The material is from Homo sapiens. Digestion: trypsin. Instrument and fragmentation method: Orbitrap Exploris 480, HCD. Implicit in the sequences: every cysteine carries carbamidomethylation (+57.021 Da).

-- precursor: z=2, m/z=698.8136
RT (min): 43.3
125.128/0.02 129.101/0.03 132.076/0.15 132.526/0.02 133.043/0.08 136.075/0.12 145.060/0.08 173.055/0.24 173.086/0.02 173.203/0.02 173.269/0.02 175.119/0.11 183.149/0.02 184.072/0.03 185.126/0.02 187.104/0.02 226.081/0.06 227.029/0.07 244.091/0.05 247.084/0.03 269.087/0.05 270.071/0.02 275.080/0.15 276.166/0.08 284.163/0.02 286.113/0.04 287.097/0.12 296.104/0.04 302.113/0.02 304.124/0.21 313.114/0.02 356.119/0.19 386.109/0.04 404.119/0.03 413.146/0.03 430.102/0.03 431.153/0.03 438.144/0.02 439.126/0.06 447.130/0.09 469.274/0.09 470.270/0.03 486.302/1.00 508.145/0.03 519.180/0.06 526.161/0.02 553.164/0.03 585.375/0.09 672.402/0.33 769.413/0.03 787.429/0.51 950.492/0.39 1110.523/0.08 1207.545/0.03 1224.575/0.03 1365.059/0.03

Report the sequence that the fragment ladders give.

The 2+ precursor at m/z 698.8136 corresponds to a neutral mass of 1395.613 Da.

y ladder (C-terminus first), start = water + proton (19.018):
y1 175.119: +156.101 = R
y2 276.166: +101.047 = T
y4 486.302: +210.136 = a gap consistent with L/I + P
y5 585.375: +99.073 = V
y6 672.402: +87.027 = S
y7 787.429: +115.027 = D
y8 950.492: +163.063 = Y
y9 1110.523: +160.031 = C(+57.02)
y10 1224.575: +114.052 = N
Last y ion to whole peptide (MH+): 172.04 = a gap consistent with D + G

Here is the b series, read from the N-terminus and starting from a proton (1.007):
b? 173.055: +172.048 = a gap consistent with D + G
b? 287.097: +114.042 = N
b? 447.130: +160.033 = C(+57.02)

These steps get as far as <172.048>NCYDSV<210.136>TR, leaving the gaps open.

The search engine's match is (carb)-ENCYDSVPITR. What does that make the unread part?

(carb)-E accounts for the 172.048 gap (calc. 172.048).
PI accounts for the 210.136 gap (calc. 210.137).
Calculated mass 1395.609 Da; observed 1395.613 Da.

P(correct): 0.90
Fragment ions: 133.04 Imm-C(cam), 136.08 Imm-Y, 145.06 a1, 173.06 b1, 175.12 y1, 247.08 int. NC-28, 269.09 b2-18, 270.07 b2-17, 275.08 int. NC, 276.17 y2, 287.10 b2, 430.10 b3-17, 438.14 int. NCY, 439.13 int. CYD, 447.13 b3, 469.27 y4-17, 486.30 y4, 526.16 int. CYDS, 585.38 y5, 672.40 y6, 769.41 y7-18, 787.43 y7, 950.49 y8, 1110.52 y9, 1207.55 y10-17, 1224.58 y10